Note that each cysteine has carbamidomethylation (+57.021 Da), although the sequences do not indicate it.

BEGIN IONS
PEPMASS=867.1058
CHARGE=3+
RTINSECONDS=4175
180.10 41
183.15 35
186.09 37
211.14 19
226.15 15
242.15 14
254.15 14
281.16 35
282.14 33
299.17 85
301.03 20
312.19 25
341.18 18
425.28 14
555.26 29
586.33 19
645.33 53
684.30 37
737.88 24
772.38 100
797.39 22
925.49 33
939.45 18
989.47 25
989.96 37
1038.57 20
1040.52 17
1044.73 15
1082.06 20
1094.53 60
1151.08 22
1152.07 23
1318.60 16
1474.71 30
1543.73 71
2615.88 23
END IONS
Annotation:
183.15  int(LP-CO)
186.09  b2+
211.14  int(LP)
226.15  int(PK)
281.16  b3-H2O+
282.14  b3-NH3+
299.17  b3+
312.19  int(PLT)
341.18  int(DPK)
425.28  int(LPLT)
555.26  y4+
645.33  int(PLTFAD)
684.30  y5+
772.38  y12++
797.39  y6+
925.49  y7+
989.47  y16++
989.96  y16++ isotope
1038.57  b10-H2O+
1040.52  y8+
1094.53  y18++
1151.08  y19++
1318.60  y10+
1543.73  y12+
Leading candidate: QGILPLTFADPKDYDKIEQHDR (prob. 99%)
Theoretical neutral mass: 2598.3078 Da
Explained intensity: 77%
Backbone bonds with an ion: 11 of 21
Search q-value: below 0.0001
Protein's organism: Nitrospira moscoviensis
Residues the ladder does not order: Q1-G2, P5-L6, T7-D10, P11-K12, D13-Y14, Q19-R22

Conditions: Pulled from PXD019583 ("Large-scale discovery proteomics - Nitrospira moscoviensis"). The biological material was derived from Nitrospira moscoviensis. Recorded for this sample: run type: fraction series; strain: M-1; genome: NZ_CP011801.1; material: cells; medium: NOB mineral salts medium with nitrite; setting: membrane bioreactor, steady state; extract: soluble protein fraction, high pH reversed-phase fractionated; fraction: high pH fraction 8. Proteolysis was carried out with trypsin. The mass spectrometer was Q Exactive.